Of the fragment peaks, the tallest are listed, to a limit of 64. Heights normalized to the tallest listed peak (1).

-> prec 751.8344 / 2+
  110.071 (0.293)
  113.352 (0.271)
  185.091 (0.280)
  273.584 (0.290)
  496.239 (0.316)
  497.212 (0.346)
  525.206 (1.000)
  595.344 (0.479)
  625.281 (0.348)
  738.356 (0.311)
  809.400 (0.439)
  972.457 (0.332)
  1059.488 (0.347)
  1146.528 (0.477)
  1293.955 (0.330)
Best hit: GSDPSSYAIEGEYK
Confidence: confident, 99%
Could also be: none
Mods: none | Formula: C65H95N15O26 | Error: -2.0 ppm | Matched intensity: 49% | Backbone bonds with an ion: 7 of 13 | Protein: Transcriptional factor SWI5 (SWI5, P08153) | Protein positions: 31-44 | Neutral mass: 1501.654 Da
Annotation:
y10: 1146.528
y7: 809.400
y5: 625.281
y9: 1059.488
y8: 972.457
y4: 496.239
y6: 738.356
internal PS: 185.091

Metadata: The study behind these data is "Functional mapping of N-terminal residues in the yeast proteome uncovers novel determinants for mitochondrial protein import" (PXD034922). The sample comes from Saccharomyces cerevisiae. IgG affinity purification of protein A-tagged NAT subunits with ribosomes; overnight trypsin digestion; nanoLC C18 50 cm column, 98 min gradient; Q Exactive Plus, positive mode, Top20 data-dependent HCD. Experimental condition: strain: BY4741; material: cells; genotype: NAT3-protein A tagged; treatment: bait Nat3p (NatB); extract: IgG affinity purification of translating ribosomes (sel-TRAP). The digesting enzyme was trypsin. The spectra were recorded with HCD fragmentation.